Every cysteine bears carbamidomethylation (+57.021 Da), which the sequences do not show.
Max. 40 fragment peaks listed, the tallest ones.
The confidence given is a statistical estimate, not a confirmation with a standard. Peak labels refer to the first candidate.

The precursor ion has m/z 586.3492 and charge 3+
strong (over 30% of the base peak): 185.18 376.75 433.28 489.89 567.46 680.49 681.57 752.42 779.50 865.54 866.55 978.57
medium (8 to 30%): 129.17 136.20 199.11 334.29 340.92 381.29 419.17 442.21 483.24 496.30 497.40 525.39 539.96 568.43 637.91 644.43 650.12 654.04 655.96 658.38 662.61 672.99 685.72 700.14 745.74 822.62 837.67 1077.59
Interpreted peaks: 129.17 is y1-H2O | 136.20 is imm. Y | 185.18 is b2 | 340.92 is y6 2+ | 376.75 is b7 2+ | 433.28 is b8 2+ | 489.89 is b9 2+ | 496.30 is y4 | 525.39 is y14 3+ | 567.46 is y5 | 568.43 is y5 M+1 | 680.49 is y6 | 700.14 is y13-H2O 2+ | 752.42 is b7 | 779.50 is y7 | 822.62 is y15 2+ | 865.54 is b8 | 866.55 is b8 M+1 | 978.57 is b9 | 1077.59 is b10
Top candidate: IARPQEGLIVIAYSVK, probability 99%
Modified residues: none | Formula: C81H137N21O22 | Theoretical neutral mass: 1756.0247 Da | Precursor mass error: +0.6 ppm | Backbone bonds with an ion: 8 of 15 | Stretches of unproven order: R3-G7, Y13-K16

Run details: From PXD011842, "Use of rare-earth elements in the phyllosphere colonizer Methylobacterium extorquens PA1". Species of origin: Methylorubrum extorquens PA1. The sample: strain: PA1; material: bacterial cells. Digestion protease: trypsin. Precursors were fragmented using HCD; instrument: Orbitrap Fusion. The fragment scans are low resolution (about ±0.5 m/z).